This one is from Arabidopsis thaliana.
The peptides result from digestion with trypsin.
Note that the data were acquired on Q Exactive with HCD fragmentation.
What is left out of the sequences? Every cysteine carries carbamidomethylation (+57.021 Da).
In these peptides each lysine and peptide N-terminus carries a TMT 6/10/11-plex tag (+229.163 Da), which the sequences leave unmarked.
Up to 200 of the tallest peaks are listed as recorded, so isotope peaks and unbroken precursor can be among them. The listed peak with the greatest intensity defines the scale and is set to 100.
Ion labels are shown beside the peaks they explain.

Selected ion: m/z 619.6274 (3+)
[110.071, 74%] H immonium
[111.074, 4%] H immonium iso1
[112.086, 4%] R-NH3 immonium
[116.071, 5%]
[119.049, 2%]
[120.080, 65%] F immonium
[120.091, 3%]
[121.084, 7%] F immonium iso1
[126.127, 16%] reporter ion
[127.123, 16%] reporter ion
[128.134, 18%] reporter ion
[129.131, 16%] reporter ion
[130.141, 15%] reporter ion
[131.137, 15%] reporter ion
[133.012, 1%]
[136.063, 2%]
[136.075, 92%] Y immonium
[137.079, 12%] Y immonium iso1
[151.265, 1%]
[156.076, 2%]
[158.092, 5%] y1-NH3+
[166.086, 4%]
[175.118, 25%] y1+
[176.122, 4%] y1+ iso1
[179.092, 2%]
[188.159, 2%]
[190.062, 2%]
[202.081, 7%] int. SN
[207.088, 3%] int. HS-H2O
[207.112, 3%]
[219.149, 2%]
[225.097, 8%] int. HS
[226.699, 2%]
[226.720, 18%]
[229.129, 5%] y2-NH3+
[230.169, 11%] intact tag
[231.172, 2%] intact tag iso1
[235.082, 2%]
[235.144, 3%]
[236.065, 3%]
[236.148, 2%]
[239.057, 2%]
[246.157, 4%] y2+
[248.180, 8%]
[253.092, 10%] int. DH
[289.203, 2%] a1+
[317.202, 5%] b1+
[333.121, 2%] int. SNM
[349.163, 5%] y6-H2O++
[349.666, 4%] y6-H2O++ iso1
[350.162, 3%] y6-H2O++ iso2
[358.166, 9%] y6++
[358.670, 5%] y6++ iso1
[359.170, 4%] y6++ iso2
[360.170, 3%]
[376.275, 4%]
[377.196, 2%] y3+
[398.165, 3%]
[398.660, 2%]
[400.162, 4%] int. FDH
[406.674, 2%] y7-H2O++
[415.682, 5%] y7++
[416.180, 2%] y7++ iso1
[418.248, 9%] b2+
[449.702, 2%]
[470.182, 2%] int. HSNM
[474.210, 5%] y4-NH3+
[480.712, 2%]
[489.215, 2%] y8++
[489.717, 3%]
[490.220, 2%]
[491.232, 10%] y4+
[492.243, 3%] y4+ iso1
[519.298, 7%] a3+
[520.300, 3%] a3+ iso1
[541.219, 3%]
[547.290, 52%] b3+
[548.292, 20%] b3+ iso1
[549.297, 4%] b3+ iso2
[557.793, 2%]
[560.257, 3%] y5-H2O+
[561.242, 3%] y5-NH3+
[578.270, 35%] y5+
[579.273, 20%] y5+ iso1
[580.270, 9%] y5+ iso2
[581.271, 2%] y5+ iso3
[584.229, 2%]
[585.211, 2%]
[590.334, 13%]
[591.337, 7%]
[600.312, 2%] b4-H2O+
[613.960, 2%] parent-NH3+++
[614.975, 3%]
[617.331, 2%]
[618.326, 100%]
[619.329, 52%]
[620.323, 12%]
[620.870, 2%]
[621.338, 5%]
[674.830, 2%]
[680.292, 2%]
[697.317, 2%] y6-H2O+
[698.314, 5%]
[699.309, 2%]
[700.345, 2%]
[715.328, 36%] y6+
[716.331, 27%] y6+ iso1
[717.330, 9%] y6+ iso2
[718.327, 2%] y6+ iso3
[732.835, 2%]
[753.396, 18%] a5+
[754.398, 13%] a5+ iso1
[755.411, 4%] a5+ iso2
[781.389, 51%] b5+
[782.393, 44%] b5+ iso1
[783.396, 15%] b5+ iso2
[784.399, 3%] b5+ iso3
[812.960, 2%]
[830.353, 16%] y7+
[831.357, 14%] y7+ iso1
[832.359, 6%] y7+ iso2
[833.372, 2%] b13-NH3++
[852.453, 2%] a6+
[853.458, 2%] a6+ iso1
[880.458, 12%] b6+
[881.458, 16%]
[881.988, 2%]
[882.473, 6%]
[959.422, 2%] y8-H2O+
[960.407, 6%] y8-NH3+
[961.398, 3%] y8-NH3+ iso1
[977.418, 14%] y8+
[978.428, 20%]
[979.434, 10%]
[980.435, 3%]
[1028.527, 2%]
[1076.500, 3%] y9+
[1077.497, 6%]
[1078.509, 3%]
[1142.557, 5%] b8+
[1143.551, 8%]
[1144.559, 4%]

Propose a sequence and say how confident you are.
STEAYVFDHSNMAR
Match probability: 99%

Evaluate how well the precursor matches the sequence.
Theory gives m/z 619.6315; the error is then -6.6 ppm.

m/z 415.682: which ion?
The peak at m/z 415.682 is y7++: the last 7 residues (DHSNMAR), charge 2+.